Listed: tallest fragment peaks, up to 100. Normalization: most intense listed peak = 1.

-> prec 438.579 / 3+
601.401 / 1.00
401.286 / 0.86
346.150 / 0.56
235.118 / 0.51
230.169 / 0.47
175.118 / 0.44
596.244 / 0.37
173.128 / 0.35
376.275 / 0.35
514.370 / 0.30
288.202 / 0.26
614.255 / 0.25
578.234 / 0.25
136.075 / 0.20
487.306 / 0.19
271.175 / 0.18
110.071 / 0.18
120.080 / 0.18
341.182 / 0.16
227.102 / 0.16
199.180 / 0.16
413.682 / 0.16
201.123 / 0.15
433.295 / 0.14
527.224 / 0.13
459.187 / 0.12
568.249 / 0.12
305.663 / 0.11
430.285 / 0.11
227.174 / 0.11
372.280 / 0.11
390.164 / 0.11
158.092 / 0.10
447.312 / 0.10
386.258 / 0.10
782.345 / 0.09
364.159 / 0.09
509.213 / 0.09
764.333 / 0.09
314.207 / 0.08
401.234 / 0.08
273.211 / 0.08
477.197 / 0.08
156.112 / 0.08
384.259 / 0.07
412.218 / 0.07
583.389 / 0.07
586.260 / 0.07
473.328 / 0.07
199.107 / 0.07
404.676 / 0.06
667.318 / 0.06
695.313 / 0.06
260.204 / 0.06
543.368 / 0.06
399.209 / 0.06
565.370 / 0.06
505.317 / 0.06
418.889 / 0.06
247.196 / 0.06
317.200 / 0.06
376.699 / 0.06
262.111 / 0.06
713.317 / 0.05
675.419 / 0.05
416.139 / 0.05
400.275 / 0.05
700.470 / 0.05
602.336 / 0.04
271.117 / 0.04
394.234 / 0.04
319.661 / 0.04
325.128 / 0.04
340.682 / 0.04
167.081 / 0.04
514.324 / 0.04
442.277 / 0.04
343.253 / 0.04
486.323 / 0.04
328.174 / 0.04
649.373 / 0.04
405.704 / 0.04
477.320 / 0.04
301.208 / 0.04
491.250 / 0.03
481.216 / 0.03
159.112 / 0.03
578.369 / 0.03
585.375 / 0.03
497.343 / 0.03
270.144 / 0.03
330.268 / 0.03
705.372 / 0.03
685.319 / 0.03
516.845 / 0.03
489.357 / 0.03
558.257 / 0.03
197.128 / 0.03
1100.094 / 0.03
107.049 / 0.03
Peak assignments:
y5	601.401
y3	401.286
b3-H2O	346.150
b2	235.118
y1	175.118
b5-H2O	596.244
int(SL-CO)	173.128
y4	514.370
y2	288.202
b5	614.255
Y immonium	136.075
y2-NH3	271.175
H immonium	110.071
int(PE)	227.102
int(LL-CO)	199.180
int(SL)	201.123
b4	527.224
int(LL)	227.174
int(PEY)	390.164
y1-NH3	158.092
b7-H2O	782.345
b3	364.159
b4-H2O	509.213
int(SLL)	314.207
int(PEYS)	477.197
y3-NH3	384.259
y5-H2O	583.389
a5	586.260
int(PE-CO)	199.107
b6-H2O	695.313
b6	713.317
y6	700.470
y5^2+	301.208
y4-NH3	497.343
First choice: HPEYSVSLLLR (confidence 99%)
PTMs: none; Chemical formula: C60H96N16O17; Theoretical neutral mass: 1312.7139 Da; Intensity explained: 59%; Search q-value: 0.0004; Stretches of unproven order: H1-P2

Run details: Species of origin: Felis catus. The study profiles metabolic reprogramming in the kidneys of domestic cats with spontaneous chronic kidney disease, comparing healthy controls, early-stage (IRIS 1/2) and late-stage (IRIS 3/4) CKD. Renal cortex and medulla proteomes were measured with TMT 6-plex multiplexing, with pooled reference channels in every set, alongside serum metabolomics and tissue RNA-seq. Conditions of this sample: material: kidney cortex. Proteins were subjected to digestion with trypsin. The experiment used Orbitrap Fusion Lumos as its mass spectrometer.